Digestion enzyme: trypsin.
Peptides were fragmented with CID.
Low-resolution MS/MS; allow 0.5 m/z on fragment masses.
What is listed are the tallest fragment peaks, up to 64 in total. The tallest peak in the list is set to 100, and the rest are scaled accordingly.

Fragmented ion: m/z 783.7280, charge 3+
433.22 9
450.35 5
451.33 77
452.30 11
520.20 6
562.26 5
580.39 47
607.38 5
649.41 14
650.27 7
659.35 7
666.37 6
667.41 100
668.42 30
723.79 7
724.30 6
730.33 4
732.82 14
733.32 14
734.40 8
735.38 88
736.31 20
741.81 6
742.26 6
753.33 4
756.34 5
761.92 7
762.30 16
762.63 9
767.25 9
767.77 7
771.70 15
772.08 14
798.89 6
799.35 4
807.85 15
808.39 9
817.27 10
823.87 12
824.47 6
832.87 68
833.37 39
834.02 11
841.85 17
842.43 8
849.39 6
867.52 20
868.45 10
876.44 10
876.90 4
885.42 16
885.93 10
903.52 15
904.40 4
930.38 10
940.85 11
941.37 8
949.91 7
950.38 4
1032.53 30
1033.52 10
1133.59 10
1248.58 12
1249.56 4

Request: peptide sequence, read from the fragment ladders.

For the precursor at m/z 783.7280 in charge state 3+, the neutral mass is 2348.162 Da.

With water plus a proton (19.018) as the starting point, the y ladder from the C-terminus reads:
y1 451.33: +432.31 = K(+304.21)
y2 580.39: +129.06 = E
y3 667.41: +87.02 = S
y5 867.52: +200.11 = a gap consistent with A + E, or L/I + S, or T + V
MH+ minus the last y ion: 1481.65 = a gap, left open

b ladder, read from the N-terminal end, beginning with a proton (1.007):
b1 433.22: +432.21 = Q with the terminal +304.21
b2 520.20: +86.98 = S
b3 607.38: +87.18 = S
b4 735.38: +128.00 = Q
b6 903.52: +168.14 = a gap consistent with A + P
b7 1032.53: +129.01 = E
b8 1133.59: +101.06 = T
b9 1248.58: +114.99 = D

Across the two ladders, b 1248.58 to the complement of y 867.52: 234.08 = a gap consistent with A + Y, or F + S, or H + P, or M(+15.99) + S

So far the sequence reads [TMTpro]-QSSQ[168.14]ETD[234.08][200.11]SEK[TMTpro], with masses in place of the unread parts.

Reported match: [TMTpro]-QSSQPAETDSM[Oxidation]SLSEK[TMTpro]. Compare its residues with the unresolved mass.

- PA: calculated 168.090, observed 168.14
- SM[Oxidation]: calculated 234.067, observed 234.08
- SL: calculated 200.116, observed 200.11
Total: 2348.166 Da calculated, 2348.162 Da from the precursor.

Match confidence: very strong, 99%
Marked peaks: b1 at 433.22; y1 at 451.33; y1 isotope at 452.30; b2 at 520.20; y2 at 580.39; b3 at 607.38; y3-H2O at 649.41; y3-H2O isotope at 650.27; y3 at 667.41; y10^2 at 723.79; b11-H2O^2 at 732.82; b4 at 735.38; b4 isotope at 736.31; b11^2 at 741.81; y12-H2O^2 at 798.89; y12^2 at 807.85; b13-H2O^2 at 832.87; b13^2 at 841.85; y5 at 867.52; y5 isotope at 868.45; b14-H2O^2 at 876.44; b14^2 or b6-H2O at 885.42; b6 at 903.52; b6 isotope at 904.40; b7 at 1032.53; b7 isotope at 1033.52; b8 at 1133.59; b9 at 1248.58; b9 isotope at 1249.56